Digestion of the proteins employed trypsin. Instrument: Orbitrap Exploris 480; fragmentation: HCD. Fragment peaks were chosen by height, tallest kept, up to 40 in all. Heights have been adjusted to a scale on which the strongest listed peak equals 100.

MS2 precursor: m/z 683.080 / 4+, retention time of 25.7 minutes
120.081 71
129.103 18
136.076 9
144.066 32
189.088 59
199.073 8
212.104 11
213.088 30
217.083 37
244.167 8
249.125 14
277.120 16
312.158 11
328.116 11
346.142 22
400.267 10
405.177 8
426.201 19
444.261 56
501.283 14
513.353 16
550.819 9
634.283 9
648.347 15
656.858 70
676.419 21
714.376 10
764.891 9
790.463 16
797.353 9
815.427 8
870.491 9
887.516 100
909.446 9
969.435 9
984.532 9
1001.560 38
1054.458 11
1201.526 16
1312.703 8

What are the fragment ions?
244.17 is y2+ +PK; 400.27 is y3+ +R; 513.35 is y4+ +I; 676.42 is y5+ +Y; 790.46 is y6+ +N; 887.52 is y7+ +P; 444.26 is y7++; 1001.56 is y8+ +N; 501.28 is y8++; 550.82 is y9++ +V; 1312.70 is y11+ +PD; 656.86 is y11++; 714.38 is y12++ +D; 764.89 is y13++ +T; 815.43 is y14++ +T; 909.45 is y16++ +GM; 217.08 is b2+ +DT; 969.44 is b8+; 1201.53 is b10+ +MT; 129.10 is y1-H2O+; 870.49 is y7-NH3+; 984.53 is y8-NH3+; 648.35 is y11-NH3++; 199.07 is b2-H2O+; 346.14 is b3-H2O+; 189.09 is a2+; 212.10 is NP internal; 213.09 is DP internal; 249.13 is TF internal; 277.12 is FE internal; 312.16 is PDV internal; 328.12 is DPD internal; 405.18 is FEQ internal; 426.20 is PDVN internal; 120.08 is immonium F; 136.08 is immonium Y

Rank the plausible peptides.
DTFEQYKGMTTDPDVNPNYIRPK (very high)

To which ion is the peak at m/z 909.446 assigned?
The annotation at m/z 909.446 is y16++, which stands for the last 16 residues (GMTTDPDVNPNYIRPK), charge 2+.

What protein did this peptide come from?
Adenylylsulfate reductase subunit A (SAMN02745219_03058, A0A1M6L506, Desulfofundulus thermosubterraneus), residues 480 to 502.